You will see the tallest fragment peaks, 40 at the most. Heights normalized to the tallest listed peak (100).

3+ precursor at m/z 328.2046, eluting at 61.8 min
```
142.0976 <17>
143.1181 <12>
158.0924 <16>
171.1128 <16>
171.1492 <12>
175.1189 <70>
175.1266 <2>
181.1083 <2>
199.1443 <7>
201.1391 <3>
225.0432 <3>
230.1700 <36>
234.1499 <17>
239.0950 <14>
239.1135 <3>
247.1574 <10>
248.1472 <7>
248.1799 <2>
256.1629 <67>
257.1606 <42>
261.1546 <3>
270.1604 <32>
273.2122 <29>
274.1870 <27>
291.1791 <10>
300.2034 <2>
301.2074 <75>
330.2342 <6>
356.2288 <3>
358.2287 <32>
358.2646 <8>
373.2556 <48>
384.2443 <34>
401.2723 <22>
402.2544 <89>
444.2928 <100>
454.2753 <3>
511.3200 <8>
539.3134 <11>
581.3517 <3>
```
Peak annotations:
175.1189 y1 +R
274.1870 y2 +V
373.2556 y3 +V
444.2928 y4 +A
581.3517 y5 +H
291.1791 y5 2+
301.2074 b1 +[+229.1629]-A
402.2544 b2 +T
539.3134 b3 +H
270.1604 b3 2+
158.0924 y1-NH3
257.1606 y2-NH3
356.2288 y3-NH3
384.2443 b2-H2O
261.1546 b3-H2O 2+
273.2122 a1
511.3200 a3
143.1181 int. AV-CO
171.1128 int. AV
171.1492 int. VV-CO
199.1443 int. VV
239.1135 int. TH
230.1700 tag ion
Sequences that fit: {"[+229.1629]-ATHAVVR": 0.99}
Calculated mass: 981.5923 Da; Intensity explained: 76%; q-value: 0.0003; Organism: Homo sapiens

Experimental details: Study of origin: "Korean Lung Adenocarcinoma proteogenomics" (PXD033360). The sample originates from Homo sapiens. Sample details: material: lung tissue; clinical group: never-smoker lung adenocarcinoma without EGFR or ALK alteration; extract: tryptic peptides, high-pH reversed-phase fraction, global proteome; fraction: 11. Digestion: trypsin. The measurements used Q Exactive as the mass spectrometer and HCD for fragmentation.